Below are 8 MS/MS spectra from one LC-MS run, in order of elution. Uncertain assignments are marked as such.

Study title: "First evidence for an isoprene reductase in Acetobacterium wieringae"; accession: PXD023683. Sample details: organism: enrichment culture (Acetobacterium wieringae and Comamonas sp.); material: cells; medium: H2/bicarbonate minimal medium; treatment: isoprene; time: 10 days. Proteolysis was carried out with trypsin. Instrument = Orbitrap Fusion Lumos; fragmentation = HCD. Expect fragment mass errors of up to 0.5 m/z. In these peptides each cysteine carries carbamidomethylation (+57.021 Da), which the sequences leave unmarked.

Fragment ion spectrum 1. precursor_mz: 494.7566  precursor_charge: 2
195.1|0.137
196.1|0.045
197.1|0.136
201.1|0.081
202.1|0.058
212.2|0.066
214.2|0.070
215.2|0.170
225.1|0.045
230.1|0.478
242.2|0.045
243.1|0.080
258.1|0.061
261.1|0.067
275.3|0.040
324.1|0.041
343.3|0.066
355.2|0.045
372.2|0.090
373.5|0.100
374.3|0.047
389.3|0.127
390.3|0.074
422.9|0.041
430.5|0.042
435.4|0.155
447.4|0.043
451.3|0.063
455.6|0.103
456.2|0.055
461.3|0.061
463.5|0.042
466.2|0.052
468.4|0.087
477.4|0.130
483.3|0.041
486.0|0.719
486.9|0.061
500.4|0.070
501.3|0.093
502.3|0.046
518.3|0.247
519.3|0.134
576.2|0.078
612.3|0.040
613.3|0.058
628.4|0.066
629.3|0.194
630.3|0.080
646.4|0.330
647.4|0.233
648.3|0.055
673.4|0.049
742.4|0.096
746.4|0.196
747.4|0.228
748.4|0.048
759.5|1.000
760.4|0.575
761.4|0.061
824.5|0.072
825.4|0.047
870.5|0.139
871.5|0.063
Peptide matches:
1) TQLQENQK, probability 90%
Interpreted peaks: y2 +QK 275.3; y3 +N 389.3; y4 +E 518.3; y5 +Q 646.4; y6 +L 759.5; b2 +TQ 230.1; b3 +L 343.3; y2-NH3 258.1; y3-NH3 372.2; y4-H2O 500.4; y4-NH3 501.3; y5-H2O 628.4; y5-NH3 629.3; y6-NH3 742.4; y7-NH3 870.5; y7-H2O++ 435.4; b2-H2O 212.2; b7-H2O 824.5; parent-H2O++ 486.0; y5-NH3 isotope 630.3; y6 isotope 760.4; y7-NH3 isotope 871.5

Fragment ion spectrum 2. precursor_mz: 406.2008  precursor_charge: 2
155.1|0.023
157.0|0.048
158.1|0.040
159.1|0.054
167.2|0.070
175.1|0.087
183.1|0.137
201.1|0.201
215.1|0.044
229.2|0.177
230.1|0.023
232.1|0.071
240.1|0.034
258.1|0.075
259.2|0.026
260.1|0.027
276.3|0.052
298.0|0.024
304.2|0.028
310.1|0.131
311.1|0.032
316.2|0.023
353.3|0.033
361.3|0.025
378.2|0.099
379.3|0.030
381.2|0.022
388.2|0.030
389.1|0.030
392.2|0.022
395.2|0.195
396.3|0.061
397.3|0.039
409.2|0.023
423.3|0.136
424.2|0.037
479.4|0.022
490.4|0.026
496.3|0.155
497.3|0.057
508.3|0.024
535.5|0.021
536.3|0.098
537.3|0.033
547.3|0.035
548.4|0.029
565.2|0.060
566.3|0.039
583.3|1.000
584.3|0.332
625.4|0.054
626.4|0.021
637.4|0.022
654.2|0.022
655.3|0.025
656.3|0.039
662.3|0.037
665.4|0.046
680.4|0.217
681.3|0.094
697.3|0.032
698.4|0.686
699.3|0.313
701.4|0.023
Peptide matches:
1) LDSTYGR, probability 95%
Interpreted peaks: y1 +R 175.1; y2 +G 232.1; y3 +Y 395.2; y4 +T 496.3; y5 +S 583.3; y6 +D 698.4; b2 +LD 229.2; b3 +S 316.2; b6 +TYG 637.4; y2-NH3 215.1; y3-NH3 378.2; y6-H2O 680.4; a2 201.1; y3-NH3 isotope 379.3; y3 isotope 396.3; y4 isotope 497.3; y5 isotope 584.3; y6 isotope 699.3

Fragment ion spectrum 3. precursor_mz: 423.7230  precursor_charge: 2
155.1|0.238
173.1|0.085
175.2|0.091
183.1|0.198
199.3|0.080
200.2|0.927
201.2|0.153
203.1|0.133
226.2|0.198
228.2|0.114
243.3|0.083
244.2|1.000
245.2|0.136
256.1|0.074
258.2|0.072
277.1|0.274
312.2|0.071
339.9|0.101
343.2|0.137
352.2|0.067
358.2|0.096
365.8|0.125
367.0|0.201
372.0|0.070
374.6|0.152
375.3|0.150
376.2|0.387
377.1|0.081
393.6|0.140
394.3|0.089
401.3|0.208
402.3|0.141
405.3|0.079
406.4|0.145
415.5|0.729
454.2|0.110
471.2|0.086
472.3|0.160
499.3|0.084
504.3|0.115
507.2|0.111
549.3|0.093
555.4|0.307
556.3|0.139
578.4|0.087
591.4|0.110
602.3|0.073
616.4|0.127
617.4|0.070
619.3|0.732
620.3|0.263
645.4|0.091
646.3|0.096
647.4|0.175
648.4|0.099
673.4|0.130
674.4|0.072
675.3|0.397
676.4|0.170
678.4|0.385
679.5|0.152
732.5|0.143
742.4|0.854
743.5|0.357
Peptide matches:
1) NIM(ox)EVPK, probability 80%
Interpreted peaks: y2 +PK 244.2; y3 +V 343.2; y4 +E 472.3; y5 +M(ox) 619.3; y6 +I 732.5; y6++ 367.0; b2 +NI 228.2; b3 +M(ox) 375.3; b4 +E 504.3; y2-H2O 226.2; y5-NH3 602.3; b3-NH3 358.2; a2 200.2; y5 isotope 620.3

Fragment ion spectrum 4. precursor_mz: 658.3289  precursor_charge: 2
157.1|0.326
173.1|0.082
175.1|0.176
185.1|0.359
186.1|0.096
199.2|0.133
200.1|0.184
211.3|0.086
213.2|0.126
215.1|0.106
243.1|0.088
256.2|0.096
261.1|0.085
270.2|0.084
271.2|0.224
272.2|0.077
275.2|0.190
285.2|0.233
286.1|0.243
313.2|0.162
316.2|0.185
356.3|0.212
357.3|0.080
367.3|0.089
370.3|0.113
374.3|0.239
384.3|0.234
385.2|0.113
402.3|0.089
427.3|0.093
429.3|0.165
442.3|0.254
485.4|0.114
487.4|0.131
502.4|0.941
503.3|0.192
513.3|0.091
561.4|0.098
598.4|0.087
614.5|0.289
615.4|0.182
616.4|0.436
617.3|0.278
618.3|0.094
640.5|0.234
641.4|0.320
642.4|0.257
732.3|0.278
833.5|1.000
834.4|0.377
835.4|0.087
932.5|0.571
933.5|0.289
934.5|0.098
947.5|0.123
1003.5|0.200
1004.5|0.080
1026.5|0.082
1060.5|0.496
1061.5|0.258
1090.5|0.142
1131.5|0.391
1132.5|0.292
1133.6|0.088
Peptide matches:
1) ALAGAVTDDPTER, probability 99%
Interpreted peaks: y1 +R 175.1; y4 +PTE 502.4; y5 +D 617.3; y6 +D 732.3; y7 +T 833.5; y8 +V 932.5; y9 +A 1003.5; y10 +G 1060.5; y11 +A 1131.5; b2 +AL 185.1; b3 +A 256.2; b4 +G 313.2; b5 +A 384.3; a4 285.2; a5 356.3; a2 or y1-H2O 157.1; y4 isotope 503.3; y5 isotope 618.3; y7 isotope 834.4; y8 isotope 933.5; y9 isotope 1004.5; y10 isotope 1061.5; y11 isotope 1132.5

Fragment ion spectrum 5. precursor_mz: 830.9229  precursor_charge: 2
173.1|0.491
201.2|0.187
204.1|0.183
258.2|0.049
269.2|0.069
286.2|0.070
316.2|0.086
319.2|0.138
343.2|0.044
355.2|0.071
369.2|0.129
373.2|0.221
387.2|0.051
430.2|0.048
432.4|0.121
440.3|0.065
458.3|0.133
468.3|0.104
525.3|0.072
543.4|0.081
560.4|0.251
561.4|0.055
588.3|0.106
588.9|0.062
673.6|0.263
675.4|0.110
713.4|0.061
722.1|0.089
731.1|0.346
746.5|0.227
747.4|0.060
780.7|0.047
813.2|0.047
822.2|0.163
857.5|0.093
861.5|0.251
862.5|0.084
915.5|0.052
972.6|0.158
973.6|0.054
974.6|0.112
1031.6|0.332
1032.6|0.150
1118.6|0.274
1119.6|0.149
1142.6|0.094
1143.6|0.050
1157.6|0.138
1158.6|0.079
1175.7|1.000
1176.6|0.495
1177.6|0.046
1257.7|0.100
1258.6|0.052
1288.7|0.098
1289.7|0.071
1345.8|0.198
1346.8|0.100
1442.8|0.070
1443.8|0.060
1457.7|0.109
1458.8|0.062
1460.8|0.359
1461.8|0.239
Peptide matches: no reliable match

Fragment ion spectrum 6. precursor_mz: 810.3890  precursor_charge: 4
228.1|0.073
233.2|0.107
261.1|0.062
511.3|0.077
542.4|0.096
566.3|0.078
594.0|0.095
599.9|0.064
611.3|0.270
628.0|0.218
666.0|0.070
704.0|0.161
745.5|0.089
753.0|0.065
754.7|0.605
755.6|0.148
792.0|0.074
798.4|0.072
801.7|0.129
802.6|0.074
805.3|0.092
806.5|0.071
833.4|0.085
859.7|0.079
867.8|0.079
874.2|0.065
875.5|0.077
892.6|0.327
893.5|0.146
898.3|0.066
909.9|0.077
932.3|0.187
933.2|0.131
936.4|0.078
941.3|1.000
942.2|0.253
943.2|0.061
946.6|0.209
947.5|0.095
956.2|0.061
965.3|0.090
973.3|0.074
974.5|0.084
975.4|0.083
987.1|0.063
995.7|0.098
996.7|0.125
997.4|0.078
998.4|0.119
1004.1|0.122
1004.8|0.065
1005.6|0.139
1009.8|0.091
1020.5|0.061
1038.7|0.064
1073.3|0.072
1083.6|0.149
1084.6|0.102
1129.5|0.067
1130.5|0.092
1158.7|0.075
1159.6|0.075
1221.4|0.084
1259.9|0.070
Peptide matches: unassigned

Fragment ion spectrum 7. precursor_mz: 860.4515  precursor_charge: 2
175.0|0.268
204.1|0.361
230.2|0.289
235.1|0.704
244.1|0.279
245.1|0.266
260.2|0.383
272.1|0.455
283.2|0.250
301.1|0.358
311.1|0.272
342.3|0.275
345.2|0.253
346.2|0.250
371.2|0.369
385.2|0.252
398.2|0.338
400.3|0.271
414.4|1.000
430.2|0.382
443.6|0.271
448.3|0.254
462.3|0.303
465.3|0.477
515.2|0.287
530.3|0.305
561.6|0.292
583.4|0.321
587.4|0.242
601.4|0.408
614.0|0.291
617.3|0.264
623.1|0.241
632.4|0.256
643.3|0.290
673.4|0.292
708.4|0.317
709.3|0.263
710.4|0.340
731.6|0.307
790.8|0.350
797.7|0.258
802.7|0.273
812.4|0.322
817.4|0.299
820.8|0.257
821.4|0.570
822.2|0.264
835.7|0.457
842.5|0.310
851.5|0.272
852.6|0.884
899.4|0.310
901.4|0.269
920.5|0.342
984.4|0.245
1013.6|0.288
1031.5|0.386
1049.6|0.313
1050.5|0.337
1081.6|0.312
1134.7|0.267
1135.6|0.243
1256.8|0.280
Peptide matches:
1) KEGDQIEVLSGVFNGK, probability 90%
Interpreted peaks: y2 +GK 204.1; y4 +FN 465.3; y7 +SGV 708.4; y8 +L 821.4; y9 +V 920.5; y10 +E 1049.6; b4 430.2; b8 899.4; y4-NH3 448.3; a2 230.2; a5 530.3; a6 643.3; parent-H2O++ 851.5; y8 isotope 822.2

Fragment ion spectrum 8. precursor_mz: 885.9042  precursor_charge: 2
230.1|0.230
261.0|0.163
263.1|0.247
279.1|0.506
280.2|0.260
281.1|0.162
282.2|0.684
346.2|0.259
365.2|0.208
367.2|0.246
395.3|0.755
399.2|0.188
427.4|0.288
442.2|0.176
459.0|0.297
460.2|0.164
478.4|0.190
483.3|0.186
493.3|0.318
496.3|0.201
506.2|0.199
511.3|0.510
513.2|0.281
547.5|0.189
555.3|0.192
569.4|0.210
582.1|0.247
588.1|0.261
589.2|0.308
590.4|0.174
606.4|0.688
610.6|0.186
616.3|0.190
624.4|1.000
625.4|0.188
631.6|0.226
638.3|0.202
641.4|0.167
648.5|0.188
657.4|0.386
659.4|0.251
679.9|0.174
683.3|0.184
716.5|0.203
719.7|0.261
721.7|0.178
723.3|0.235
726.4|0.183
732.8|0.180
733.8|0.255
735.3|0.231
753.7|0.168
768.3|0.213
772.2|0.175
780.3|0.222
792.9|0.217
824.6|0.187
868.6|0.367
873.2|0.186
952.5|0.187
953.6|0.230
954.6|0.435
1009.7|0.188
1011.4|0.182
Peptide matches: unassigned